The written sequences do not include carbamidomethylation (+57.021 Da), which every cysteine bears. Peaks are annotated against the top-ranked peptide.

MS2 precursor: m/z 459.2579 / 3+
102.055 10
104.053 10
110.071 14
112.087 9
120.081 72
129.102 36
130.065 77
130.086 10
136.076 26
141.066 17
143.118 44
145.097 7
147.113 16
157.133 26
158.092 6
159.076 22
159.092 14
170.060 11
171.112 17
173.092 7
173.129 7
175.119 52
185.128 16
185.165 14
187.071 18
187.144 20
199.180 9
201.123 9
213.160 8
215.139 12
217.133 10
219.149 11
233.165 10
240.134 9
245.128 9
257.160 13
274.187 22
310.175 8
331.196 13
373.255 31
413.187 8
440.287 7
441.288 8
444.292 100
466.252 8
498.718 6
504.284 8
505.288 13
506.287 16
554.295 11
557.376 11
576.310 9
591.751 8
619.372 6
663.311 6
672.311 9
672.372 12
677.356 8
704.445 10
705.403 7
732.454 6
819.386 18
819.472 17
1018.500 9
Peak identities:
* 175.12 = y1+
* 274.19 = y2+
* 373.26 = y3+
* 444.29 = y4+
* 557.38 = y5+
* 704.45 = y6+
* 819.47 = y7+
* 187.07 = b2+
* 819.39 = b7+
* 158.09 = y1-NH3+
* 257.16 = y2-NH3+
* 159.08 = a2+
* 504.28 = int(KDFI)
* 102.06 = imm. E
* 112.09 = imm. R-NH3
* 120.08 = imm. F
Candidate sequences:
1. GELEKDFIAVVR (0.99)
Modified residues: none
Backbone bonds with an ion: 8 of 11
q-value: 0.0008
Observed mass: 1374.752 Da
Residues the ladder does not order: G1-E2, L3-K5

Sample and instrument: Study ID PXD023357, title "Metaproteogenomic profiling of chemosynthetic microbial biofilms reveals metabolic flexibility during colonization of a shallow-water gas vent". The sample: organism: microbial mat metagenome (Epsilon- and Gammaproteobacteria); material: filamentous microbial biofilm; setting: shallow-water marine gas vent, about 3 m depth; extract: total protein, Laemmli buffer and urea, in-gel trypsin digest; method: label-free nanoLC-MS/MS, C18, Q Exactive HF, data-dependent acquisition. The digest was prepared with trypsin.